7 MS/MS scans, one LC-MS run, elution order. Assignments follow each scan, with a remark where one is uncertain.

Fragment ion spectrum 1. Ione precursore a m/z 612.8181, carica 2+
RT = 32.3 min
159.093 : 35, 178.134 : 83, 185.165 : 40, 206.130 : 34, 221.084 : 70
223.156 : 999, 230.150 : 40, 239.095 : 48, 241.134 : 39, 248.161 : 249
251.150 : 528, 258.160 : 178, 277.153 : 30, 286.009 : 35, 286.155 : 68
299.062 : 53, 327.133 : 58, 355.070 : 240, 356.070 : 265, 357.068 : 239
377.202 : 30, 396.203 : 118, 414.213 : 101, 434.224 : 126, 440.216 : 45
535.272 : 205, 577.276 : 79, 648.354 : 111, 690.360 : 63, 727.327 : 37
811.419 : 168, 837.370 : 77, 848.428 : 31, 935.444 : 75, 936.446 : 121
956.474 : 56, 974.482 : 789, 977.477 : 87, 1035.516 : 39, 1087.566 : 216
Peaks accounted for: none
Leading candidate: no peptide assigned

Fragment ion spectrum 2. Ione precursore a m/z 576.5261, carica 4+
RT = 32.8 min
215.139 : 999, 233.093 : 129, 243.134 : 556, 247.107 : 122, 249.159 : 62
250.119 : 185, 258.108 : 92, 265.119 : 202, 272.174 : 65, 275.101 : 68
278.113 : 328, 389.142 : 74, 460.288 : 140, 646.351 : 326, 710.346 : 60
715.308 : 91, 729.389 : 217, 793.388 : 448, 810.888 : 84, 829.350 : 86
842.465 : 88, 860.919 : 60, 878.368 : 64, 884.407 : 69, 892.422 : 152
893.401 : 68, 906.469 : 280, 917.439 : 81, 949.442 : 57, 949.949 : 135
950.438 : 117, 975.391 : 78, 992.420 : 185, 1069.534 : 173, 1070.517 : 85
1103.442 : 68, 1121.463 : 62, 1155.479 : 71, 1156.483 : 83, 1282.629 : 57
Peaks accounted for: y3 460.288, y5 646.351, y6 793.388, y7 906.469, y8 1069.534, y10 1282.629, y11^2 710.346, y13^2 810.888, y14^2 892.422, y15^2 949.442, b2 243.134, y6-CH4SO 729.389, y7-CH4SO 842.465, y15-CH4SO^2 917.439, a2 215.139, YN-CO internal 250.119, YN internal 278.113
Leading candidate: LEYNYNSHNVYIM[+15.9949]ADK[+57.0215]QK (prob. 0.65) or LEYNYNSHNVYIM[+15.9949]ADKQK[+57.0215] (prob. 0.05)
The peaks do not settle the modification site.

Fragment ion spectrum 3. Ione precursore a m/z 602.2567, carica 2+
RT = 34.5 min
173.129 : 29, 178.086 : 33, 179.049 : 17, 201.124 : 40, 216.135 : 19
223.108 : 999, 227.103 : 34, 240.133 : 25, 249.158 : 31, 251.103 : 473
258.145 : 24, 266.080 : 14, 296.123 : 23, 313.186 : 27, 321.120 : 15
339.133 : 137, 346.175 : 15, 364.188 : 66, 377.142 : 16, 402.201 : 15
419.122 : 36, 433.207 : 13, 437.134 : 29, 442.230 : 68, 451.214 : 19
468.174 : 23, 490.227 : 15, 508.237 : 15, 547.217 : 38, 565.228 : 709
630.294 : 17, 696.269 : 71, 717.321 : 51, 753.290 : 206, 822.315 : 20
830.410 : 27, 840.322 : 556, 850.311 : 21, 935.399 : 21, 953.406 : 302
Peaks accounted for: y5 696.269, y6 753.290, y7 840.322, y8 953.406, b2 251.103, b3 364.188, b4 451.214, b5 508.237, y7-H2O 822.315, y8-H2O 935.399, b3-H2O 346.175, b4-H2O 433.207, b5-H2O 490.227, a2 223.108, LS-CO internal 173.129, LS internal 201.124, LSG-H2O internal 240.133, LSG internal 258.145
Leading candidate: SYLSGM[+15.9949]P[+15.9949]EC[+57.0215]K (prob. 0.40)

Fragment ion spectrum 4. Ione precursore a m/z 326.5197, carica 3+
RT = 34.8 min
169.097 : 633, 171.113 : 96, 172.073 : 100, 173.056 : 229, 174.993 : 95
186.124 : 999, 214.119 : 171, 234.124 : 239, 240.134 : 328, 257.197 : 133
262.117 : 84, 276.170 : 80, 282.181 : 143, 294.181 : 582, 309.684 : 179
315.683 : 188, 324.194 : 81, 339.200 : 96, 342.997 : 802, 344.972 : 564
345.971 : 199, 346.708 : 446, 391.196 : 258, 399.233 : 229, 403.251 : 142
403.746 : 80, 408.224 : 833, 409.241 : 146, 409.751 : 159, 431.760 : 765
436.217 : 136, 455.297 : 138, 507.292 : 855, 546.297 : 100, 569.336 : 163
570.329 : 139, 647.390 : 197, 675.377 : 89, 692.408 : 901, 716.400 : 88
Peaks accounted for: none
Leading candidate: no peptide assigned

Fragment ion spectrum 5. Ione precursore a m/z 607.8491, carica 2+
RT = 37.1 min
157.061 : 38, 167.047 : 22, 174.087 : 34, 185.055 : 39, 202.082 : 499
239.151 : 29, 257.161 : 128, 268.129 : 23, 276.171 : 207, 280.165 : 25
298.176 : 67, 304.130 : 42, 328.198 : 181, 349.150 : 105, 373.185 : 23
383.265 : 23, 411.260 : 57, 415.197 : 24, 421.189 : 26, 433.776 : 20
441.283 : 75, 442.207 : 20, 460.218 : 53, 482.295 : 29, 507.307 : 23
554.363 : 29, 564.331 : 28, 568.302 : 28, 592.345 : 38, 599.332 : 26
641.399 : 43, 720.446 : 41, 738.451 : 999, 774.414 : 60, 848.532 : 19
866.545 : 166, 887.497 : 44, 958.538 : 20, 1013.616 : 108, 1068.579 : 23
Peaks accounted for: none
Leading candidate: none found

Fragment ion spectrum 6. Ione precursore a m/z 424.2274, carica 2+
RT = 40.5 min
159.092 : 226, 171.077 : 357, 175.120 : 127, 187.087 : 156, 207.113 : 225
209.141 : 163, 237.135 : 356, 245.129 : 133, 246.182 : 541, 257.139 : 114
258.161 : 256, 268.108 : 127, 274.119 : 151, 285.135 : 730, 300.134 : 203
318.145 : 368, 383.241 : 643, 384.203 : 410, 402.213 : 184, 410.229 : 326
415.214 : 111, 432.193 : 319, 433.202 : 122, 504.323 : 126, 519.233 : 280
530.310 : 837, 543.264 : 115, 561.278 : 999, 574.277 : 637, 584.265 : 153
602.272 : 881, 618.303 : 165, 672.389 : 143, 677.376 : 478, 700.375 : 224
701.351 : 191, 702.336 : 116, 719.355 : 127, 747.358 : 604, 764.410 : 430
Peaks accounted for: y2 246.182, y3 383.241, y4 530.310, y5 677.376, y6 764.410, b2 171.077, b3 318.145, b5 602.272, b3-H2O 300.134, b5-H2O 584.265, a5 574.277, HV-CO internal 209.141, HV internal 237.135, FH-CO internal 257.139, FH internal 285.135, FHV internal 384.203, SFFH internal 519.233
Leading candidate: T[-18.0106]SFFHVK (prob. 0.90)
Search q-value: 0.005

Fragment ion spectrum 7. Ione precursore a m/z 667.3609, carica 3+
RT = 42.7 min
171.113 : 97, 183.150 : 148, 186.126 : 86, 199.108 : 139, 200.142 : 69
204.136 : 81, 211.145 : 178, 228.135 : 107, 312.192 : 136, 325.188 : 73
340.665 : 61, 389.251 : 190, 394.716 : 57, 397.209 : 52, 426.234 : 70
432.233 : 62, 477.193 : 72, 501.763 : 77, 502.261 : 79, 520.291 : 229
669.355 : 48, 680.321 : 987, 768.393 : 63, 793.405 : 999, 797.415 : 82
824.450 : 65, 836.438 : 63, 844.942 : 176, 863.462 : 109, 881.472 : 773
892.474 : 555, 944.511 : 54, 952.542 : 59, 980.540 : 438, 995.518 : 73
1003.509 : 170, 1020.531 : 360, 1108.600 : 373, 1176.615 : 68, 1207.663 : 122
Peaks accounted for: y2 204.136, y3 389.251, y4 520.291, y5 680.321, y5^2 340.665, y6 793.405, y6^2 397.209, y7 892.474, y8 1020.531, y10 1176.615, y15^2 844.942, b2 211.145, b3 312.192, b8 824.450, b9 881.472, b10 980.540, b11 1108.600, b12 1207.663, y8-NH3 1003.509, y8-NH3^2 502.261, y15-NH3^2 836.438, b9-H2O 863.462, a2 183.150, a10 952.542, PT-CO internal 171.113, PT internal 199.108, LN internal 228.135, PLN internal 325.188, TPLN internal 426.234, C[+57.0215]MK[+57.0215] internal 477.193
Leading candidate: IPTPLNTSGVQVIC[+57.0215]MK[+57.0215]GK (prob. 0.70) or IPTPLNTSGVQVIC[+57.0215]MKGK[+57.0215] (prob. 0.05)
The peaks do not settle the modification site.

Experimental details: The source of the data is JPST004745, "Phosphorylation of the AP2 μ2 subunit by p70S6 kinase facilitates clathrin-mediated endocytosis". Source species: Rattus rattus. Recorded for this sample: treatment: vehicle (DMSO). The digestion used trypsin. Spectra from LTQ Orbitrap Elite, fragmentation method HCD.